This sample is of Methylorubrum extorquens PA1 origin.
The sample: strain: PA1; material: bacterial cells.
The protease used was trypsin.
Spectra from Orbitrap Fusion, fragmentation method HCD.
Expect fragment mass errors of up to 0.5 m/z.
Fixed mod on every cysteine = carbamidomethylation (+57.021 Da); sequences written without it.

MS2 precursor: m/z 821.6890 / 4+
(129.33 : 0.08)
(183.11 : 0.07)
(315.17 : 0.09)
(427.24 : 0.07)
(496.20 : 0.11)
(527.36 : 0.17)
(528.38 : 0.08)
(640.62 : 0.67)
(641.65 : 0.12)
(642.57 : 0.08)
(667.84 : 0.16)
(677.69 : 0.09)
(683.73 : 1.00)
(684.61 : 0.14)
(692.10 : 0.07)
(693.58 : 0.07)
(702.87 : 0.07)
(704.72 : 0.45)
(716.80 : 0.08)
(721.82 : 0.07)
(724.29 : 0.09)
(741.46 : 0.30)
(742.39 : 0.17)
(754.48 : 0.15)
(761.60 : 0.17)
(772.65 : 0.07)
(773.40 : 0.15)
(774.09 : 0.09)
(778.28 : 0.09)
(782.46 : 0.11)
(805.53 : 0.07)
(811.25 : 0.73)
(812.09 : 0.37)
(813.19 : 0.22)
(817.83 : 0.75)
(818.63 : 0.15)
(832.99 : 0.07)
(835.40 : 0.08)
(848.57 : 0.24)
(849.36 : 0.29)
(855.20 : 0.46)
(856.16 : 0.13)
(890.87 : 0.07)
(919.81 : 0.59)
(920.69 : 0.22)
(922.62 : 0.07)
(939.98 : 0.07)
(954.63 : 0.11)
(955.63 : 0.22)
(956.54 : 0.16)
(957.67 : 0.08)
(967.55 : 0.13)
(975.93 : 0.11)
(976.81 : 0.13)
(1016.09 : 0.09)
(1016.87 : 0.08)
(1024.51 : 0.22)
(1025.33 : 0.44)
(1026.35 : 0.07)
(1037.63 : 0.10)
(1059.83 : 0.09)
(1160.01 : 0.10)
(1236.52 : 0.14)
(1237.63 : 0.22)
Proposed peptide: no peptide assigned
Measured neutral mass: 3282.727 Da